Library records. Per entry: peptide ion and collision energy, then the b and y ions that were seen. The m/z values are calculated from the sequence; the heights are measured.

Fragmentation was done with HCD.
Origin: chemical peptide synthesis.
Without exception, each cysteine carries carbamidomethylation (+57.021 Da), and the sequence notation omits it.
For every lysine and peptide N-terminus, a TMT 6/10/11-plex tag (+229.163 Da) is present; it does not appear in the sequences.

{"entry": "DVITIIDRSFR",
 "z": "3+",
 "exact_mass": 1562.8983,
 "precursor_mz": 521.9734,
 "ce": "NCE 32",
 "Mz": [175.119, 283.164, 444.266, 557.350, 610.362, 658.397, 695.401, 771.481, 999.592],
 "intensity": [25, 100, 25, 50, 50, 75, 25, 25, 25],
 "ion": ["y1", "y4²⁺", "b2", "b3", "y10²⁺", "b4", "b10²⁺", "b5", "b7"]}

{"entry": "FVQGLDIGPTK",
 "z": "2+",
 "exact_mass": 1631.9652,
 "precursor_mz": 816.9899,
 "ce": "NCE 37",
 "Mz": [376.276, 377.239, 476.307, 477.323, 574.376, 604.366, 631.398, 661.387, 744.482, 774.471, 859.509, 889.498, 972.593, 1002.582, 1029.614, 1059.604, 1157.673, 1256.741],
 "intensity": [39, 100, 54, 14, 44, 34, 82, 26, 45, 13, 16, 70, 4, 12, 14, 9, 5, 6],
 "ion": ["y1", "b1", "b2", "y2", "y3", "b3", "y4", "b4", "y5", "b5", "y6", "b6", "y7", "b7", "y8", "b8", "y9", "y10"]}

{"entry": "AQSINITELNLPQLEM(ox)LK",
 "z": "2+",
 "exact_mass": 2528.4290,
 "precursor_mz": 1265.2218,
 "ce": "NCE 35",
 "Mz": [301.207, 376.276, 429.266, 489.360, 516.298, 629.382, 636.395, 743.425, 765.438, 856.509, 878.522, 957.557, 1086.599, 1103.633, 1199.683, 1216.717, 1313.726, 1330.760, 1426.810, 1443.844, 1673.935],
 "intensity": [35, 100, 35, 29, 45, 48, 14, 94, 12, 65, 9, 36, 59, 64, 44, 17, 77, 11, 76, 9, 11],
 "ion": ["b1", "y1", "b2", "y2", "b3", "b4", "y3", "b5", "y4", "b6", "y5", "b7", "b8", "y7", "b9", "y8", "b10", "y9", "b11", "y10", "y12"]}

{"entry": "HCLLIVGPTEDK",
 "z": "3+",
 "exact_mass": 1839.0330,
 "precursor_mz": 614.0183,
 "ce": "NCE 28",
 "Mz": [264.134, 320.676, 361.200, 367.229, 376.276, 377.218, 409.727, 433.760, 438.237, 483.294, 487.771, 491.303, 511.805, 527.260, 544.313, 620.345, 640.344, 721.393, 753.428, 818.446, 866.512, 875.467, 965.580, 974.536, 1022.602, 1087.620],
 "intensity": [3, 34, 3, 3, 19, 100, 76, 50, 36, 9, 14, 23, 10, 3, 2, 19, 14, 12, 32, 29, 25, 35, 18, 11, 14, 2],
 "ion": ["b2²⁺", "b3²⁺", "y4²⁺", "b1", "y1", "b4²⁺", "y5²⁺", "b5²⁺", "y6²⁺", "b6²⁺", "y7²⁺", "y2", "b7²⁺", "b2", "y8²⁺", "y3", "b3", "y4", "b4", "y5", "b5", "y6", "b6", "y7", "b7", "y8"]}